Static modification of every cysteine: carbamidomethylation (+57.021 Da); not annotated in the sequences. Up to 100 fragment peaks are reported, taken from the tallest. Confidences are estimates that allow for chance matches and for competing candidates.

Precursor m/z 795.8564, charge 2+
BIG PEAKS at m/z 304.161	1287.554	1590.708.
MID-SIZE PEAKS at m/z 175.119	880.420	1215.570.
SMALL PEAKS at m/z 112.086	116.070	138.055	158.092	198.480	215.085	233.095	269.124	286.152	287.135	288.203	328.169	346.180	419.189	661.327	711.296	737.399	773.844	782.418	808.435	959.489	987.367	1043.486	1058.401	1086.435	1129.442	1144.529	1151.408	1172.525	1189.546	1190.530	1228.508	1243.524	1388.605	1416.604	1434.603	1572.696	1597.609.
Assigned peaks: 175.119 y(1)+; 304.161 y(2)+; 419.189 y(3)+; 711.296 y(5)+; 233.095 b(2)+; 346.180 b(3)+; 880.420 b(9)+; 1043.486 b(10)+; 1172.525 b(11)+; 1287.554 b(12)+; 1416.604 b(13)+; 158.092 y(1)-NH3+; 286.152 y(2)-H2O+; 287.135 y(2)-NH3+; 987.367 y(8)-NH3+; 1058.401 y(9)-NH3+; 1129.442 y(10)-NH3+; 1228.508 y(11)-NH3+; 215.085 b(2)-H2O+; 328.169 b(3)-H2O+; 1144.529 a(11)+; 1388.605 a(13)+; 1590.708 parent+; 112.086 imm. R-NH3
Top candidate: MTLVAAGVDYEDER, carrying a sodium ion in place of a proton (+21.982 Da) at an undetermined site
Match confidence: strong
Next best: none
Measured neutral mass: 1589.698 Da

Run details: Sample: Schistosoma mansoni. The sample: material: esophageal fragment; time: adult, 45 days after mouse infection. Peptides were produced with trypsin as the protease.